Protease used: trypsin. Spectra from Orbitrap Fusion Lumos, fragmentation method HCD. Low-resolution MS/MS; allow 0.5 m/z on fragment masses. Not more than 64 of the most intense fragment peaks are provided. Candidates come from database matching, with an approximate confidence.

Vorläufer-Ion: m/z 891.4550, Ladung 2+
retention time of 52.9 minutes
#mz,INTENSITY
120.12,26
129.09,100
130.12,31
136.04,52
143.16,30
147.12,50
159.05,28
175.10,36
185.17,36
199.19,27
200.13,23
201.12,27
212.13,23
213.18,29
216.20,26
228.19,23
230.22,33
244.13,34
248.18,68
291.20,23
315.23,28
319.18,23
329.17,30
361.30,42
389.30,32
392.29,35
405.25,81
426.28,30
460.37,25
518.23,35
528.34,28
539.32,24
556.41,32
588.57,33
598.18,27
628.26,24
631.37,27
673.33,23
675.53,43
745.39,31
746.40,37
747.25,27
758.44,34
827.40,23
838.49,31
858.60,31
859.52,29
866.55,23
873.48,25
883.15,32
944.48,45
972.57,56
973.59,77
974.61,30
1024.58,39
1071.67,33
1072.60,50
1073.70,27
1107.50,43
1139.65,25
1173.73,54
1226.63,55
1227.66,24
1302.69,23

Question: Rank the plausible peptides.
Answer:
* KAENLSDWYSQVITK | confident

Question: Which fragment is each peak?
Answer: {"129.09": "y1-18", "136.04": "immonium Y", "147.12": "y1", "159.05": "immonium W", "200.13": "b2", "248.18": "y2", "329.17": "b3", "361.30": "y3", "460.37": "y4", "528.34": "a5", "539.32": "b5-17", "556.41": "b5", "675.53": "y6", "758.44": "b7", "827.40": "y14^2", "838.49": "y7", "944.48": "b8", "1024.58": "y8", "1107.50": "b9", "1139.65": "y9", "1226.63": "y10", "1227.66": "y10+i"}

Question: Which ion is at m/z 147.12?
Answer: The ion observed at m/z 147.12 is y1. It represents the last residue (K), charge 1+.

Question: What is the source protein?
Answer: Bifunctional glutamate/proline--tRNA ligase (A0A913YA95), residues 973 to 987.

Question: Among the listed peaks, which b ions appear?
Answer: b2, b3, b5, b7, b8 and b9.

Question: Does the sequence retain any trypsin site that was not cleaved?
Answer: n = 1; after K1.